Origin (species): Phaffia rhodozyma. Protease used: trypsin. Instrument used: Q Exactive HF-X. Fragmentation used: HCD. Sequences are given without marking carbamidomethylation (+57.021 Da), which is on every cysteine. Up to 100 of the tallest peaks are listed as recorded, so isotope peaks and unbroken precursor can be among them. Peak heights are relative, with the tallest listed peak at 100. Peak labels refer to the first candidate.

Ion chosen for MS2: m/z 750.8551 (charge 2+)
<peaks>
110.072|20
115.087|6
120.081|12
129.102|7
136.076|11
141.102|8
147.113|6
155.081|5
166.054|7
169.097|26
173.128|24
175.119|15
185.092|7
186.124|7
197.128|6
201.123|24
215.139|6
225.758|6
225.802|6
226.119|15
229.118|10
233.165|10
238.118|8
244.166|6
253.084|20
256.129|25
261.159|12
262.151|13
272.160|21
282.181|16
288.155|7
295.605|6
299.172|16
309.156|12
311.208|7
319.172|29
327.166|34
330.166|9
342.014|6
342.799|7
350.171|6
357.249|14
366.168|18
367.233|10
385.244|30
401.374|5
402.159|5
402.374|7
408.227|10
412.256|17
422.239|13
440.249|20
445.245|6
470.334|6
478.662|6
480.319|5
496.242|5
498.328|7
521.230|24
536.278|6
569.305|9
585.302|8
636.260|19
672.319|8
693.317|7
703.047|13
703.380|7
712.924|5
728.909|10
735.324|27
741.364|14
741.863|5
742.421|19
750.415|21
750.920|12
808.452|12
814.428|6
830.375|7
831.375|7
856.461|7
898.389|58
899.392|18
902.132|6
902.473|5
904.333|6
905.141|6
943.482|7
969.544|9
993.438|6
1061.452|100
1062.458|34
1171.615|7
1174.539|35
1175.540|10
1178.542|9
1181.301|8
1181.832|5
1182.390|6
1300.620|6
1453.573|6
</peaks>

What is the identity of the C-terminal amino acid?
Arginine [R].

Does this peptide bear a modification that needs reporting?
No, nothing to report.

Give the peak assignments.
| m/z | ion |
|---|---|
| 175.119 | y1 +R |
| 262.151 | y2 +S |
| 319.172 | y3 +G |
| 521.230 | y5 +SD |
| 636.260 | y6 +D |
| 735.324 | y7 +V |
| 898.389 | y8 +Y |
| 1061.452 | y9 +Y |
| 1174.539 | y10 +L |
| 256.129 | b3 +TGP |
| 327.166 | b4 +A |
| 440.249 | b5 +L |
| 238.118 | b3-H2O |
| 309.156 | b4-H2O |
| 422.239 | b5-H2O |
| 585.302 | b6-H2O |
| 299.172 | a4 |
| 412.256 | a5 |
| 226.119 | int. GPA |
| 282.181 | int. PAL |
| 445.245 | int. PALY |
| 136.076 | imm. Y |
| 899.392 | y8+i |
| 1062.458 | y9+i |
| 1175.540 | y10+i |

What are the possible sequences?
{"TGPALYYVDSDGSR": "99%"}

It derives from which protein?
Proteasome subunit beta (A0A0F7SRC5), residues 170 to 183.

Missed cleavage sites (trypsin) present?
No missed cleavages.

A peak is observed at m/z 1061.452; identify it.
mz=1061.452; ion=y9; description=the last 9 residues (YYVDSDGSR), charge 1+